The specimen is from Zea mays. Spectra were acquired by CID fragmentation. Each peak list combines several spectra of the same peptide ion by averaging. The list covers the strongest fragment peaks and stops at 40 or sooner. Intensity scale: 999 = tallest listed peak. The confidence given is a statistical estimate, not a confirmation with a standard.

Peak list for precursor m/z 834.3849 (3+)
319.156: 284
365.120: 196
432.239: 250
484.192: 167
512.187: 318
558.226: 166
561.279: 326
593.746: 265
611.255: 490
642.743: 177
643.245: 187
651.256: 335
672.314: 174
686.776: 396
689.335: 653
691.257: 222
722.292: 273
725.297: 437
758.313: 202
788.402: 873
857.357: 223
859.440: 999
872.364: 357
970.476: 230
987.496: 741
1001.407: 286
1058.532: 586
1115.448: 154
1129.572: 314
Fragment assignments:
ion	m/z
y3	319.156
y4	432.239
y5	561.279
y6	689.335
y7	788.402
y8	859.440
y9	987.496
y10	1058.532
y11	1129.572
b3	365.120
b4	512.187
b5	611.255
b6	725.297
b7	872.364
b8	1001.407
b9	1115.448
y6-17	672.314
y9-17	970.476
a4	484.192
Candidate sequences:
* C(+57.02)FGFVNFENADAAAQAVQELN(+0.98)GK (0.99)
Formula: C109H161N29O37S
Bond coverage: 16 of 22
Order taken from the database: C1-G3, A10-A12, N21-K23